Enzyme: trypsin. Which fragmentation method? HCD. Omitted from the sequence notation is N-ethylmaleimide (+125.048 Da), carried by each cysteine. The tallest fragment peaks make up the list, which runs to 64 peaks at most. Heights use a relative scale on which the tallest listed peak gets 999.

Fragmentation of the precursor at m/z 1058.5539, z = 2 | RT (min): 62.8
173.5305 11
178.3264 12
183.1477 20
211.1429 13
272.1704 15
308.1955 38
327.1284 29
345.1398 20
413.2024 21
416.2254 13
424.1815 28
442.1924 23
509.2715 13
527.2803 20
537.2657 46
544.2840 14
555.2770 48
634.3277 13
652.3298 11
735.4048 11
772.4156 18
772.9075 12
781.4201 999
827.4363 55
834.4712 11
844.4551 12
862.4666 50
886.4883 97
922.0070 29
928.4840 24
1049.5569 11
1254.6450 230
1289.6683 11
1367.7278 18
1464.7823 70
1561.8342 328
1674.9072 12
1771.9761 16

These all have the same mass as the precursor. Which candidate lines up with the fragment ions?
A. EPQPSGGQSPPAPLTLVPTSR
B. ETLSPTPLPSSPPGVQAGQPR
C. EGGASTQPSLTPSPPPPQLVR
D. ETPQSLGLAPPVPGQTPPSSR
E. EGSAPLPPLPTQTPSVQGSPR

E = EGSAPLPPLPTQTPSVQGSPR.

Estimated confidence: 99%
Peaks accounted for: 781.4201 is y15++, 1561.8342 is y15, 1254.6450 is y12, 886.4883 is y17++, 1464.7823 is y14, 827.4363 is y8, 862.4666 is b9, 555.2770 is b6, 537.2657 is b6-H2O, 308.1955 is int PLP, 327.1284 is b4-H2O, 922.0070 is y18++, 424.1815 is b5-H2O, 928.4840 is y9, 442.1924 is b5, 527.2803 is a6, 183.1477 is int PL-CO, 345.1398 is b4, 772.4156 is y15-H2O++, 1367.7278 is y13, 1771.9761 is y17, 272.1704 is y2, 544.2840 is y5, 211.1429 is int PL, 416.2254 is y4, 1674.9072 is y16, 844.4551 is b9-H2O, 772.9075 is y15-NH3++, 1289.6683 is b13, 652.3298 is b7, 834.4712 is a9, 1049.5569 is p-H2O++